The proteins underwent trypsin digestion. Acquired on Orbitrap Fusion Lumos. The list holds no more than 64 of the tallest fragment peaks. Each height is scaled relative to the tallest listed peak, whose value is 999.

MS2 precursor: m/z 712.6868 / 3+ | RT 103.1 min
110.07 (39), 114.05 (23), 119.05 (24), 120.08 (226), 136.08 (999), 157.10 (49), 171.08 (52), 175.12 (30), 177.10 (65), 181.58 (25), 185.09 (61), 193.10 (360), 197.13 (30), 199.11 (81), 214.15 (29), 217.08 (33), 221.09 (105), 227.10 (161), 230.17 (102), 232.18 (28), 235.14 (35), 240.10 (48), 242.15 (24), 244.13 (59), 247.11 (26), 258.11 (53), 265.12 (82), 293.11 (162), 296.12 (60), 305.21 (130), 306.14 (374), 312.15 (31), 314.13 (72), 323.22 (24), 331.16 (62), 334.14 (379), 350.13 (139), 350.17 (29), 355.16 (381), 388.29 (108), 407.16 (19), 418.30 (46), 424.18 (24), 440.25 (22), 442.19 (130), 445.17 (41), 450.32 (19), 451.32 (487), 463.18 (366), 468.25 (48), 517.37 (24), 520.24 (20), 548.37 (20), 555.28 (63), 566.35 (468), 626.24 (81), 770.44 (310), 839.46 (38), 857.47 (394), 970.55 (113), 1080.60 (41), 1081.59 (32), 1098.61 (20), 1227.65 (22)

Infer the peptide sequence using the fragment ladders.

The 3+ precursor at m/z 712.6868 corresponds to a neutral mass of 2135.039 Da.

Stepping through the y ions from the C-terminus, beginning from water plus a proton (19.018):
y1 451.32: +432.30 = K(+304.21)
y2 566.35: +115.03 = D
y4 770.44: +204.09 = tentatively F + G, order unknown
y5 857.47: +87.03 = S
y6 970.55: +113.08 = L/I
y7 1098.61: +128.06 = Q
y8 1227.65: +129.04 = E
Going from the last y ion to the whole peptide (MH+): 908.40 = a gap that this step does not resolve

The b ladder begins at 1.007 (a proton) and is read from the N-terminus:
b1 114.05: +113.04 = A with the terminal +42.01
b2 171.08: +57.03 = G
b3 334.14: +163.06 = Y
b4 463.18: +129.04 = E
b5 626.24: +163.06 = Y

b 626.24 plus y 1227.65 differs from the neutral mass plus two protons by 283.16 = a gap that this step does not resolve

From these steps alone: (ac)-AGYEY<gap 283.16>EQLS<gap 204.09>DK(tmtpro). Read L as L or I.

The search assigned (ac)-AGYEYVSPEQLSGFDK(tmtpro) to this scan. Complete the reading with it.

The gap of 283.16 is VSP, calculated 283.153.
The gap of 204.09 is GF, calculated 204.090.
Its calculated mass is 2135.038 Da, and the precursor gives 2135.039.

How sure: 99%
Ion assignments: b1 (114.05) | imm(F) (120.08) | imm(Y) (136.08) | int(SP-CO) (157.10) | b2 (171.08) | int(SP) (185.09) | int(GY-CO) (193.10) | int(PE-CO) (199.11) | int(QL-CO) (214.15) | int(GY) (221.09) | int(PE) (227.10) | int(EQ-H2O) (240.10) | int(QL) (242.15) | int(EQ) (258.11) | int(YE-CO) (265.12) | int(YE) (293.11) | int(SPE-H2O) (296.12) | cleaved tag (305.21) | a3 (306.14) | int(SPE) (314.13) | b3 (334.14) | int(GYE) (350.13) | int(YVS) (350.17) | int(PEQ) (355.16) | int(SGFD) (407.16) | int(SPEQ) (442.19) | b4-H2O (445.17) | y1 (451.32) | b4 (463.18) | int(PEQL) (468.25) | int(PEQLS) (555.28) | y2 (566.35) | b5 (626.24) | y4 (770.44) | y5-H2O (839.46) | y5 (857.47) | y6 (970.55) | y7-H2O (1080.60) | y7-NH3 (1081.59) | y7 (1098.61) | y8 (1227.65)